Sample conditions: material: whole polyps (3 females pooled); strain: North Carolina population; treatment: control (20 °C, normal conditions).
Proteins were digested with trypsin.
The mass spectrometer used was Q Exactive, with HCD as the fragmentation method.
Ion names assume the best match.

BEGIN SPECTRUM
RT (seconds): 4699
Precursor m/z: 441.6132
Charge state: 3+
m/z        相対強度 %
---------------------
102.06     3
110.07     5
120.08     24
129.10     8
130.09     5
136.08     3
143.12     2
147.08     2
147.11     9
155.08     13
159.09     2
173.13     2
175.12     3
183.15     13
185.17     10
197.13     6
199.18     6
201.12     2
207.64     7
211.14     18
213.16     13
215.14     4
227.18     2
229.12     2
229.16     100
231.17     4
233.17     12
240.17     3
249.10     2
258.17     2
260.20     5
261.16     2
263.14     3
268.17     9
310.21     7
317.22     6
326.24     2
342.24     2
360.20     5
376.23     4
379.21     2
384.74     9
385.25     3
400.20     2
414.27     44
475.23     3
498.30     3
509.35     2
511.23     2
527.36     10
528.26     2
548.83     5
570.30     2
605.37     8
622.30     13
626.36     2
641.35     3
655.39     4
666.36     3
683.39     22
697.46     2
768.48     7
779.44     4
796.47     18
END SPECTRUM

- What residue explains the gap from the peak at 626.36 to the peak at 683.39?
  Observed 57.03, residue mass 57.02, matched to glycine (G).

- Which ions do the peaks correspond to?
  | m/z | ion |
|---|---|
| 147.11 | y1 |
| 260.20 | y2 |
| 317.22 | y3 |
| 414.27 | y4 |
| 207.64 | y4²⁺ |
| 527.36 | y5 |
| 697.46 | y7 |
| 548.83 | y10²⁺ |
| 605.37 | y11²⁺ |
| 227.18 | b2 |
| 498.30 | b4 |
| 626.36 | b5 |
| 683.39 | b6 |
| 796.47 | b7 |
| 129.10 | y1-H2O |
| 130.09 | y1-NH3 |
| 666.36 | b6-NH3 |
| 779.44 | b7-NH3 |
| 199.18 | a2 |
| 655.39 | a6 |
| 768.48 | a7 |
| 268.17 | int(IPG) |

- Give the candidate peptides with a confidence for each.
  LLRDQGIIPGIK
Reliability: secure, 99%

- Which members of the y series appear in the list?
  y1, y2, y3, y4, y5, y7, y10 and y11.

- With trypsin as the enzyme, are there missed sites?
  1 skipped, after R3.

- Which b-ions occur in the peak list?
  b2, b4, b5, b6 and b7.